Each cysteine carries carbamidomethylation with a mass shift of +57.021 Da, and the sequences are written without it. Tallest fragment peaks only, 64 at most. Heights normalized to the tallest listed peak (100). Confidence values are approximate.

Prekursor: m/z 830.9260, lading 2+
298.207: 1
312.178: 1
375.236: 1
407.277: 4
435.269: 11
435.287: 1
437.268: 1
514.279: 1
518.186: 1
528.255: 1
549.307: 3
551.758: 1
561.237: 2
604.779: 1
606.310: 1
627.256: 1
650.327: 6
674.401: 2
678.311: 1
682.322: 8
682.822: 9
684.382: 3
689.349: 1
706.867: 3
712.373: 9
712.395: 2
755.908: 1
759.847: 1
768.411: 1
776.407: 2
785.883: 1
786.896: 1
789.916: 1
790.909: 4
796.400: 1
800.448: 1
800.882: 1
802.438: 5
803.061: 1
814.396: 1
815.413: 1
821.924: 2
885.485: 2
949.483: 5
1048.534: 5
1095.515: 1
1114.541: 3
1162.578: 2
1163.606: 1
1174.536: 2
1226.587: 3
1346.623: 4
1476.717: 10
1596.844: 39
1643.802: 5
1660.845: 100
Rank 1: AILHNYM[Oxidation]ENAITVR
How sure: 99%
Close rivals: none found
PTMs: oxidation on M7 | Molecular formula: C72H117N21O22S | Monoisotopic mass: 1659.8403 Da | Precursor error: -1.7 ppm | Bonds covered: 8 of 13 | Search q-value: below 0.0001 | Protein match: Complement C3 isoform X1 (LOC106564830, A0A1S3L7F1) | Residues whose order the peaks leave open: A1-I2, E8-N9, A10-I11, T12-R14
Assigned peaks:
b3+ 298.207
y3+ 375.236
a4+ 407.277
b4+ 435.269
internal LHNY 528.255
b5+ 549.307
b9++ 551.758
y10-H2O++ 604.779
y11-CH4SO++ 650.327
y11++ 682.322
y11++ iso1 682.822
a6+ 684.382
b6+ 712.373
y13-NH3++ 786.896
y7+ 802.438
precursor-H2O++ 821.924
y8+ 949.483
y9-CH4SO+ 1048.534
y9-NH3+ 1095.515
y10-CH4SO+ 1162.578
y10+ 1226.587
y11-NH3+ 1346.623
y12+ 1476.717
precursor+ 1660.845

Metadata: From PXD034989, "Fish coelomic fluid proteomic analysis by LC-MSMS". Proteolysis: trypsin. Mass spectrometer used: timsTOF Pro.